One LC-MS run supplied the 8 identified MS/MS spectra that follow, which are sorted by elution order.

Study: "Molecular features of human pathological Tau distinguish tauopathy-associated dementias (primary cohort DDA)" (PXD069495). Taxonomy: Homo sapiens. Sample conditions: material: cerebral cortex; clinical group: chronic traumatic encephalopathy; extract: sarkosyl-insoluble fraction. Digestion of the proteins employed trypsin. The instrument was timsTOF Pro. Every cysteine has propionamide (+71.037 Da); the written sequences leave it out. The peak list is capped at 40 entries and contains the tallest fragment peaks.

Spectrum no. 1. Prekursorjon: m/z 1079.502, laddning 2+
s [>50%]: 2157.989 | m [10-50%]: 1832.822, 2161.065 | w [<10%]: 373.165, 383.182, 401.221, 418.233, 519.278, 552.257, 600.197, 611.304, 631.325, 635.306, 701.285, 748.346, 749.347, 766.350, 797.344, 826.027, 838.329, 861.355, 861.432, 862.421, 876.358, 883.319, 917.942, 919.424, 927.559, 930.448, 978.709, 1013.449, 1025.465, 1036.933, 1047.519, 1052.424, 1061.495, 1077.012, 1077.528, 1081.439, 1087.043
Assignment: EPVPM(ox)QDQEQVLNDTVDGK
Conf.: 0.90
Next best: -
PTMs: oxidation on M5
Chemical formula: C89H144N24O36S
Organism: Homo sapiens
Measured neutral mass: 2156.989 Da
Identified fragments: 418.233 y4 | 519.278 y5 | 748.346 y7 | 861.432 y8 | 1832.822 y16 | 749.347 b7-64 | 1052.424 b9-18 | 2157.989 precursor

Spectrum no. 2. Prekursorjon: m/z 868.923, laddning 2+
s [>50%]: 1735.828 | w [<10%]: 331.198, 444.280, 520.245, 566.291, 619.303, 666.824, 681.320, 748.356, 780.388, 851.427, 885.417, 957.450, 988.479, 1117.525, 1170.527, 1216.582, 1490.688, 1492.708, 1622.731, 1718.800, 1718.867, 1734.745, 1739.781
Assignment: IEYNVEHAVDYVER picked at isotope +1
Conf.: 0.90
Next best: -
PTMs: none
Chemical formula: C77H114N20O26
Measured neutral mass: 1735.831 Da (M+1 peak)
Identified fragments: 566.291 y4 | 681.320 y5 | 780.388 y6 | 851.427 y7 | 988.479 y8 | 1117.525 y9 | 1216.582 y10 | 1622.731 y13 | 520.245 b4 | 619.303 b5 | 748.356 b6 | 885.417 b7 | 1170.527 b10 | 1735.828 precursor

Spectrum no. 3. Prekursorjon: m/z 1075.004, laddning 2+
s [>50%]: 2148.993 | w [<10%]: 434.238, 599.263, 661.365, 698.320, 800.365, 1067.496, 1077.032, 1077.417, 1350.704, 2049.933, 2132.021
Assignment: VPNNCVSSIENMENISTAR
Conf.: 0.90
Next best: -
PTMs: only the fixed ones
Chemical formula: C86H145N27O33S2
Organism: Homo sapiens
Measured neutral mass: 2147.993 Da
Identified fragments: 434.238 y4 | 661.365 y6 | 2049.933 y18 | 599.263 b5 | 698.320 b6

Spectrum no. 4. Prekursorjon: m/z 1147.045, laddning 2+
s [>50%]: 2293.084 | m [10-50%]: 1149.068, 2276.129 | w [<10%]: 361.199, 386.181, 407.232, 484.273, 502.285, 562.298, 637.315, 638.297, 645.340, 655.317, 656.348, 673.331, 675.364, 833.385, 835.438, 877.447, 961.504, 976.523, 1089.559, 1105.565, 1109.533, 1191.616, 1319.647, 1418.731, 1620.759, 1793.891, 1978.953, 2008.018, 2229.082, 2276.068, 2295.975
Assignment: WQASSLPADDLCTENAIM(ox)LK
Conf.: 0.90
Next best: -
PTMs: oxidation on M18
Chemical formula: C98H157N25O34S2
Organism: Homo sapiens
Measured neutral mass: 2292.075 Da
Identified fragments: 407.232 y3 | 1109.533 y9 | 1620.759 y14 | 1978.953 y18 | 386.181 b3 | 673.331 b6 | 655.317 b6-18 | 2293.084 precursor

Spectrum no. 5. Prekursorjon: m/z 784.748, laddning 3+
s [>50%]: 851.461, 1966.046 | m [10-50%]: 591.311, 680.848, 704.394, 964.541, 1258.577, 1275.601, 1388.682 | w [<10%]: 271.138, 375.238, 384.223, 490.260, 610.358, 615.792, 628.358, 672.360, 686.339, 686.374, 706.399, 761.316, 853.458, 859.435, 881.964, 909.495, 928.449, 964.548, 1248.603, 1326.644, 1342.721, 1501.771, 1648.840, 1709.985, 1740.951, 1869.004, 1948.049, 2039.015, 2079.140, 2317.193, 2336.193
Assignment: KIADSIGCSTNNILFLTDVTR
Conf.: 0.90
Next best: -
PTMs: only the fixed ones
Chemical formula: C101H170N28O34S
Organism: Homo sapiens
Measured neutral mass: 2351.222 Da
Identified fragments: 375.238 y3 | 490.260 y4 | 591.311 y5 | 704.394 y6 | 851.461 y7 | 964.548 y8 | 859.435 b8 | 1275.601 b12 | 1388.682 b13 | 1501.771 b14 | 1648.840 b15 | 610.358 b6-18 | 928.449 b9-18 | 1258.577 b12-17 | 686.339 b13-17^2

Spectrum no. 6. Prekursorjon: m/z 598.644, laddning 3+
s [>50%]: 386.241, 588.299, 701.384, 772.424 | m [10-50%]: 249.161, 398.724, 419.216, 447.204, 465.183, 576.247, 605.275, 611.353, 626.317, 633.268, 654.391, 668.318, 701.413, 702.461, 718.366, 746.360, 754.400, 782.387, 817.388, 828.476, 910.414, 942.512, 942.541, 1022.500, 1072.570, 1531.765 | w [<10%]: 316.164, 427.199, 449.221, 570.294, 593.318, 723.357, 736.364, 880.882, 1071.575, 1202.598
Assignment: LYPAFMEGIALSDPAAK
Conf.: 0.90
Next best: -
PTMs: none
Chemical formula: C83H128N18O24S
Organism: Homo sapiens
Measured neutral mass: 1792.910 Da
Identified fragments: 386.241 y4 | 588.299 y6 | 701.384 y7 | 772.424 y8 | 942.512 y10 | 1071.575 y11 | 1202.598 y12 | 723.357 b6 | 1022.500 b9 | 570.294 y6-18 | 754.400 y8-18 | 249.161 a2 | 316.164 int(PAF) | 447.204 int(PAFM) | 465.183 int(FMEG) | 576.247 int(PAFME) | 633.268 int(PAFMEG) | 1072.570 y11 13C

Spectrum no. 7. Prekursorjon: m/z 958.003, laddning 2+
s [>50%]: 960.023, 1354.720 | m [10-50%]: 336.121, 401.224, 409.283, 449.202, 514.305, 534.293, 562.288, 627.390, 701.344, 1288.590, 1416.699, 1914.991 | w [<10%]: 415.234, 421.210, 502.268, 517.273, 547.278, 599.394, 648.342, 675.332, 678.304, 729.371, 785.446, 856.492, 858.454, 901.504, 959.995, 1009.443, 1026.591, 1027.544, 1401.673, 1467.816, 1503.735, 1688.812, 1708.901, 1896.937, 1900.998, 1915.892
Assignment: LLCLLPDNELDSLEEK
Conf.: 0.90
Next best: -
PTMs: only the fixed ones
Chemical formula: C83H139N19O30S
Organism: Homo sapiens
Measured neutral mass: 1913.991 Da
Identified fragments: 1288.590 y11 | 1401.673 y12 | 701.344 y12^2 | 1688.812 y14 | 401.224 b3 | 514.305 b4 | 627.390 b5 | 599.394 a5

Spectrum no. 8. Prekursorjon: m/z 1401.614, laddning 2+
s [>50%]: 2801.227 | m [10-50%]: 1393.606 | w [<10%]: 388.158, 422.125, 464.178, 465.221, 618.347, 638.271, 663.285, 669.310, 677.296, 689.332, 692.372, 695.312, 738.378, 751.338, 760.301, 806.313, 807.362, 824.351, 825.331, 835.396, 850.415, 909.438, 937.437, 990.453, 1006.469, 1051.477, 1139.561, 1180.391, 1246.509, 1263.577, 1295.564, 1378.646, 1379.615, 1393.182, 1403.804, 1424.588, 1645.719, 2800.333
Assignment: YDATMIEINPMVEDSDGAVLCMDAK
Conf.: 0.90
Next best: -
PTMs: only the fixed ones
Chemical formula: C117H188N28O43S4
Organism: Homo sapiens
Measured neutral mass: 2801.213 Da
Identified fragments: 638.271 y5 | 751.338 y6 | 850.415 y7 | 1295.564 y12 | 1424.588 y13 | 695.312 b6 | 824.351 b7 | 937.437 b8 | 1051.477 b9 | 1378.646 b12 | 677.296 b6-18 | 909.438 a8